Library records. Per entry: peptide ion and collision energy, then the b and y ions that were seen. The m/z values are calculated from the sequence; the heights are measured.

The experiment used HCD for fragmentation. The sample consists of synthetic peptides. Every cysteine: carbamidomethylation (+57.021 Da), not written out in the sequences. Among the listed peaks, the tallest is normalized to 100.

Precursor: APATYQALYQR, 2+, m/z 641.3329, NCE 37
169.097	100	b2
175.119	28	y1
240.134	24	b3
303.178	13	y2
341.182	12	b4
466.241	28	y3
504.245	2	b5
579.325	29	y4
605.814	8	y10++
632.304	5	b6
650.362	72	y5
778.421	85	y6
941.484	94	y7
1042.532	93	y8
1113.569	96	y9
1210.621	8	y10

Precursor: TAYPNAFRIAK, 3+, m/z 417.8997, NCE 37
147.113	30	y1
173.092	37	b2
218.150	11	y2
331.234	2	y3
353.224	2	y6++
410.245	4	y7++
458.772	28	y8++
487.335	8	y4
634.404	24	y5
705.441	47	y6
819.484	100	y7
916.536	28	y8

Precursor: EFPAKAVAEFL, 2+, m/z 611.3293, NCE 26
132.102	24	y1
277.118	27	b2
279.170	67	y2
407.727	23	b8++
472.248	3	b9++
473.274	100	y9++
479.250	4	y4
546.808	2	y10++
578.318	1	y5
644.340	3	b6
649.356	3	y6
743.409	6	b7
777.451	5	y7
814.446	35	b8
848.488	6	y8
943.488	28	b9
945.540	71	y9
1090.557	7	b10

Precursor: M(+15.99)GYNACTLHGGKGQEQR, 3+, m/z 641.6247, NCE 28
175.119	2	y1
205.064	22	b2
303.178	11	y2
368.127	29	b3
430.223	7	y8++
482.170	6	b4
498.752	18	y9++
553.208	5	b5
555.294	5	y10++
560.279	2	y4
605.818	11	y11++
617.300	9	y5
685.833	39	y12++
721.352	54	y13++
778.373	100	y14++
802.417	4	y7
810.848	2	b15++
859.438	15	y8
859.905	41	y15++
888.416	37	y16++
996.497	10	y9

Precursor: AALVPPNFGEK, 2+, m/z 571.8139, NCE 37
143.081	15	b2
147.113	3	y1
256.166	58	b3
333.177	4	y3
346.174	2	y6++
355.234	2	b4
394.701	20	y7++
480.245	9	y4
594.288	9	y5
691.341	33	y6
788.394	100	y7
887.462	4	y8

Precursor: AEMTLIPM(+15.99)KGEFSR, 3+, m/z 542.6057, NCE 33
175.119	3	y1
201.087	43	b2
332.127	3	b3
362.193	2	y6++
409.219	4	y3
433.175	3	b4
435.711	6	y7++
484.237	100	y8++
538.262	2	y4
540.779	18	y9++
546.259	1	b5
595.283	11	y5
597.321	4	y10++
647.845	13	y11++
713.365	14	y12++
723.378	9	y6
870.414	2	y7
967.467	36	y8
1080.551	2	y9

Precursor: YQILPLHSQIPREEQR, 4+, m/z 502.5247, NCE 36
175.119	7	y1
292.129	19	b2
303.178	21	y2
405.213	3	b3
407.712	4	y6++
427.222	35	y10+++
432.220	3	y3
464.254	3	y7++
464.916	6	y11+++
497.267	34	y12+++
528.283	7	y8++
534.962	5	y13+++
571.799	51	y9++
640.329	75	y10++
696.871	33	y11++
745.397	100	y12++
801.939	11	y13++
814.417	2	y6
1142.591	2	y9

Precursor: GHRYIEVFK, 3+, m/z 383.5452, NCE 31
147.113	54	y1
176.098	9	b3++
195.088	22	b2
197.128	2	y3++
257.630	20	b4++
294.181	54	y2
314.172	21	b5++
351.189	33	b3
378.693	100	b6++
393.250	13	y3
399.723	13	y6++
428.227	30	b7++
477.774	24	y7++
514.252	22	b4
522.292	26	y4
546.303	8	y8++
627.336	12	b5
635.376	5	y5
756.379	96	b6
798.440	12	y6
855.447	26	b7

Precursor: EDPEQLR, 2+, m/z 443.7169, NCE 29
175.119	9	y1
245.077	5	b2
288.203	10	y2
321.682	100	y5++
379.196	2	y6++
416.262	24	y3
545.304	28	y4
642.357	51	y5
757.384	2	y6

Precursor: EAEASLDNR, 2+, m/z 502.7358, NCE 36
175.119	13	y1
201.087	31	b2
289.162	100	y2
330.130	5	b3
404.189	39	y3
517.273	33	y4
604.305	84	y5
675.342	65	y6
804.385	33	y7
875.422	5	y8

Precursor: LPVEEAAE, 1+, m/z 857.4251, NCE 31
148.060	12	y1
211.144	77	b2
219.098	15	y2
290.135	14	y3
310.213	44	b3
419.177	6	y4
439.255	100	b4
548.220	14	y5
568.298	89	b5
639.335	88	b6
710.372	37	b7
744.341	33	y7

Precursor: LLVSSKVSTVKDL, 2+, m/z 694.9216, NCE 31
132.102	8	y1
227.175	100	b2
247.129	15	y2
326.244	14	b3
375.224	35	y3
532.303	10	y10++
581.838	46	y11++
629.374	51	b12++
638.380	36	y12++
662.372	11	y6
727.471	8	b7
761.440	11	y7
814.503	7	b8
976.567	11	y9
1014.619	21	b10
1063.599	49	y10
1162.668	42	y11